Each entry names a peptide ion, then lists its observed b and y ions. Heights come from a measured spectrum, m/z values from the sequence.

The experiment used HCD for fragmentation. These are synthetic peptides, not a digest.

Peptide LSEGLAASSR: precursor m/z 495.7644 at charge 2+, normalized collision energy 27
175.119 4 y1+
201.123 40 b2+
262.151 5 y2+
302.674 2 y6++
330.166 3 b3+
349.183 24 y3+
387.187 18 b4+
395.706 7 y8++
420.220 49 y4+
439.222 8 y9++
491.257 100 y5+
500.271 7 b5+
571.309 3 b6+
604.341 20 y6+
642.346 4 b7+
661.363 77 y7+
790.405 72 y8+
877.437 54 y9+

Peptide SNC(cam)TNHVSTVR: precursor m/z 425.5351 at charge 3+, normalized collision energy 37
175.119 52 y1+
202.082 14 b2+
274.187 9 y2+
349.701 24 y6++
375.235 13 y3+
406.722 6 y7++
457.246 5 y8++
462.267 100 y4+
537.261 4 y9++
561.336 63 y5+
698.394 24 y6+
812.437 14 y7+
913.485 4 y8+

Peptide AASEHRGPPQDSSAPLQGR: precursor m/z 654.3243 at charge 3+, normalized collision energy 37
143.081 24 b2+
175.119 16 y1+
230.114 11 b3+
232.140 6 y2+
285.672 24 y5++
355.172 8 b7++
360.199 17 y3+
403.699 14 b8++
452.225 9 b9++
473.283 14 y4+
496.215 4 b5+
516.255 13 b10++
570.336 100 y5+
573.768 26 b11++
617.284 4 b12++
626.818 7 y12++
641.373 30 y6+
652.316 18 b6+
709.338 18 b7+
728.405 40 y7+
733.379 22 y14++
801.908 48 y15++
806.390 4 b8+
815.437 66 y8+
866.430 11 y16++
909.946 49 y17++
930.464 48 y9+
945.464 8 y18++
1058.522 10 y10+
1146.529 7 b11+
1155.575 28 y11+
1252.628 4 y12+
1309.650 12 y13+

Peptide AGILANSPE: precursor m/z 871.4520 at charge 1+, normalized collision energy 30
242.150 47 b3+
245.113 100 y2+
332.145 26 y3+
355.234 35 b4+
426.271 29 b5+
446.188 7 y4+
517.225 4 y5+
540.314 10 b6+
627.346 34 b7+
630.309 4 y6+
724.399 1 b8+

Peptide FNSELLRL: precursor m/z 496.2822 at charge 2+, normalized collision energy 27
132.102 13 y1+
262.119 32 b2+
288.203 11 y2+
349.151 6 b3+
401.287 21 y3+
514.371 35 y4+
643.414 19 y5+
730.446 100 y6+
844.489 29 y7+
860.462 6 b7+